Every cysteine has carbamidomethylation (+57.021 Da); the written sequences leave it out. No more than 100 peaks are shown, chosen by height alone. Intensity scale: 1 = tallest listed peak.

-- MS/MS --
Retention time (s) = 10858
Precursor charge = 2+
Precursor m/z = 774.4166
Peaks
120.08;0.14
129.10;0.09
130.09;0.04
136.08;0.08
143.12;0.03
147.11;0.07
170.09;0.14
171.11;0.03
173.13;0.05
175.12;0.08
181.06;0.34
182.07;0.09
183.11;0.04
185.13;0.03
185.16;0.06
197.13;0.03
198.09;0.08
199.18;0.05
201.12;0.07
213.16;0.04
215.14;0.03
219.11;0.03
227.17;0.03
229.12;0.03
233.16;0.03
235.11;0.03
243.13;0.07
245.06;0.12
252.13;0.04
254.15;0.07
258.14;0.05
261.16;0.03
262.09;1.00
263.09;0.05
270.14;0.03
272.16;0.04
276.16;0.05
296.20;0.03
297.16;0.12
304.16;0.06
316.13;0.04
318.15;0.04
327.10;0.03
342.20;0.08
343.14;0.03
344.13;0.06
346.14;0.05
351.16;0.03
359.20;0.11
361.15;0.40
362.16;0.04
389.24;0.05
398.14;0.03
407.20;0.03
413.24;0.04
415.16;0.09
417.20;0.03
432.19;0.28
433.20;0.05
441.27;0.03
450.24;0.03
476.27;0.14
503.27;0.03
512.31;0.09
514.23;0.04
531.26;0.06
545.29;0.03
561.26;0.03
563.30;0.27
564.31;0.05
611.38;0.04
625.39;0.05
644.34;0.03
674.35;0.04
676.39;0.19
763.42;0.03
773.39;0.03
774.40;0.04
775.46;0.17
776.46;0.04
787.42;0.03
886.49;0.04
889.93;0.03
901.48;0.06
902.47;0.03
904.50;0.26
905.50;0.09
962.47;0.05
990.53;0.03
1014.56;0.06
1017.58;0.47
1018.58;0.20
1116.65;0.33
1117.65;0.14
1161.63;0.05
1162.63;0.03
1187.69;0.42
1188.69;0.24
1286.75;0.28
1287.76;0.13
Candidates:
#1 NM[+15.9949]VAVLEVISSLEK [very high, 99%]
Modified residues: oxidation on M2; Share of listed intensity explained: 72%; Cleavages seen: 11 of 13; Source protein: Mediator of RNA polymerase II transcription subunit 26 (MED26, O95402); Protein positions: 27-40; Neutral mass: 1546.819 Da
Peak annotations: 262.09 b2 | 1017.58 y9 | 1187.69 y11 | 361.15 b3 | 1116.65 y10 | 432.19 b4 | 1286.75 y12 | 563.30 y5 | 904.50 y8 | 1188.69 y11 iso1 | 1018.58 y9 iso1 | 676.39 y6 | 476.27 y4 | 1117.65 y10 iso1 | 1287.76 y12 iso1 | 245.06 b2-NH3 | 297.16 b3-CH4SO | 905.50 y8 iso1 | 129.10 y1-H2O | 415.16 b4-NH3 | 342.20 VLE internal | 198.09 b2-CH4SO | 201.12 IS internal | 243.13 LE internal | 147.11 y1 | 185.16 VL-CO internal | 531.26 b5 | 344.13 b3-NH3 | 564.31 y5 iso1 | 258.14 y2-H2O | 263.09 b2 iso1 | 433.20 b4 iso1 | 173.13 IS-CO internal | 276.16 y2 | 389.24 y3 | 413.24 AVLE internal | 514.23 b5-NH3 | 886.49 y8-H2O | 213.16 VL internal | 318.15 M[+15.9949]VA internal | 183.11 IS-H2O internal | 130.09 y1-NH3 | 362.16 b3 iso1 | 171.11 VA internal | 441.27 VLEV internal | 229.12 EV internal | 215.14 LE-CO internal | 343.14 b3-H2O | 503.27 a5 | 143.12 VA-CO internal | 644.34 b6 | 545.29 y5-H2O

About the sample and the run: The specimen is from Homo sapiens. The sample: run type: fraction series; strain: HEK293; material: cells; dose: 250 µg peptide; fraction: 03. The enzyme used for digestion was trypsin. Frag. method: HCD.